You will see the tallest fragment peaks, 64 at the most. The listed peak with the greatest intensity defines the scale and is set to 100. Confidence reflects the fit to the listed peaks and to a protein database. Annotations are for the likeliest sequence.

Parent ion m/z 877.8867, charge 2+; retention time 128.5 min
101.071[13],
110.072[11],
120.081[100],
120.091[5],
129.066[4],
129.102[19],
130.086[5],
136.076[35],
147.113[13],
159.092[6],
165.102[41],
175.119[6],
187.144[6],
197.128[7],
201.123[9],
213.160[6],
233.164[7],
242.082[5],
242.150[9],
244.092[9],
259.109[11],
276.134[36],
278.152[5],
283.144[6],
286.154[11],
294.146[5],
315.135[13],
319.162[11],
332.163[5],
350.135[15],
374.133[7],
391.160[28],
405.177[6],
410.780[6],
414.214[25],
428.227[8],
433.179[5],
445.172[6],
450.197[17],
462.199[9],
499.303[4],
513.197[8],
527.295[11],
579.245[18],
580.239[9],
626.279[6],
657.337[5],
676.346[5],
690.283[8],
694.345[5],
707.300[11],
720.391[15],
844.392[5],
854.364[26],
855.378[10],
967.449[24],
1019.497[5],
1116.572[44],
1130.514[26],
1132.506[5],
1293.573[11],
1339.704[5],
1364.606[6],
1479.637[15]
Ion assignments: [(147.113, "y(1)"), (319.162, "y(3)"), (450.197, "y(4)"), (579.245, "y(5)"), (707.300, "y(6)"), (854.364, "y(7)"), (967.449, "y(8)"), (1130.514, "y(9)"), (1293.573, "y(10)"), (1364.606, "y(11)"), (1479.637, "y(12)"), (276.134, "b(2)"), (391.160, "b(3)"), (462.199, "b(4)"), (129.102, "y(1)-18"), (130.086, "y(1)-17"), (433.179, "y(4)-17"), (690.283, "y(6)-17"), (259.109, "b(2)-17"), (374.133, "b(3)-17"), (445.172, "b(4)-17"), (244.092, "internal-QD"), (350.135, "internal-DAY"), (405.177, "internal-FQE"), (513.197, "internal-DAYY"), (101.071, "imm Q"), (120.081, "imm F"), (136.076, "imm Y")]
Sequence: FQDAYYIFQEMGDK (prob. 99%)
Modifications: none | Chemical formula: C81H111N17O25S | Calculated mass: 1753.7658 Da | Matched intensity: 59% | Bond coverage: 11 of 13 | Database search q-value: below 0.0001 | Source protein: Coatomer subunit epsilon (DPMN_073255, A0A9D4BYP7) | Location: 189-202 | Observed mass: 1753.759 Da | Order not shown by the fragments: F1-Q2, G12-D13

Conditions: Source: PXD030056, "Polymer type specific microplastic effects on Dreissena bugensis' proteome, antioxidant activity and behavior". Organism of origin: Dreissena rostriformis bugensis. Experimental condition: material: digestive gland. Enzyme used for proteolysis: trypsin. Recorded on Q Exactive HF-X.